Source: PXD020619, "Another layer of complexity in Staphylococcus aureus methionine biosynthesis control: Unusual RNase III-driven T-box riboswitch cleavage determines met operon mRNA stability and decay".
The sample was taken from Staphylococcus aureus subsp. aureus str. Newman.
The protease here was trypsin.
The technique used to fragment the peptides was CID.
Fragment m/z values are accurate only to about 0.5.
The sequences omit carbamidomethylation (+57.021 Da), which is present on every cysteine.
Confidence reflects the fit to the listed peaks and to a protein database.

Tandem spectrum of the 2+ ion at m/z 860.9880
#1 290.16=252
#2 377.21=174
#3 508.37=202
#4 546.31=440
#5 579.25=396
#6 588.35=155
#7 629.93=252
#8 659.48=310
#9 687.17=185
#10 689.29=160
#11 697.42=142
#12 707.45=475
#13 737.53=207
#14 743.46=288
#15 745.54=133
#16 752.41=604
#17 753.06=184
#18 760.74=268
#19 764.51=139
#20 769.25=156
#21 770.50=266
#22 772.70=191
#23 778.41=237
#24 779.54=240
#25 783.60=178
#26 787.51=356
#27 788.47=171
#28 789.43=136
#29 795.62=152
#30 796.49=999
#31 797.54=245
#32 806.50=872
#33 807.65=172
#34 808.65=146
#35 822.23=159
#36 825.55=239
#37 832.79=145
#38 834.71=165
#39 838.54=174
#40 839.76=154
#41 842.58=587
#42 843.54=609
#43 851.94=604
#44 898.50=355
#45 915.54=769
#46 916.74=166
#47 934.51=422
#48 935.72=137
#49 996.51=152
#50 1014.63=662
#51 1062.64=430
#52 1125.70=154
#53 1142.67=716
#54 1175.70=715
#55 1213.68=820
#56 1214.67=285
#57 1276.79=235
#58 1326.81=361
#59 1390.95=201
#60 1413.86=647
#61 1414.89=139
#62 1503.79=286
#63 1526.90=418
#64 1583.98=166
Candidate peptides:
  HGLSLAQVQQITNLAK - secure
Elemental formula: C75H129N23O23; Error: -1.0 ppm; Explained intensity: 63%; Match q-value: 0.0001; Protein match: Haloacid dehalogenase-like hydrolase (NWMN_2054, A0A0H3K9Q4); Residues: 82-97; Organism: Staphylococcus aureus; Measured neutral mass: 1719.961 Da
Fragment matches: 546.31: y5 | 659.48: y6 | 787.51: y7 | 915.54: y8 | 1014.63: y9 | 1142.67: y10 | 1213.68: y11 | 1326.81: y12 | 1413.86: y13 | 1526.90: y14 | 1583.98: y15 | 508.37: b5 | 579.25: b6 | 707.45: b7 | 806.50: b8 | 934.51: b9 | 1062.64: b10 | 1175.70: b11 | 588.35: b11^2+ | 1276.79: b12 | 1503.79: b14 | 752.41: b14^2+ | 770.50: y7-NH3 | 1125.70: y10-NH3 | 783.60: y15-H2O^2+ | 290.16: b3-H2O | 377.21: b4-H2O | 851.94: precursor-H2O^2+ | 807.65: b8 13C | 916.74: y8 13C | 1214.67: y11 13C | 1414.89: y13 13C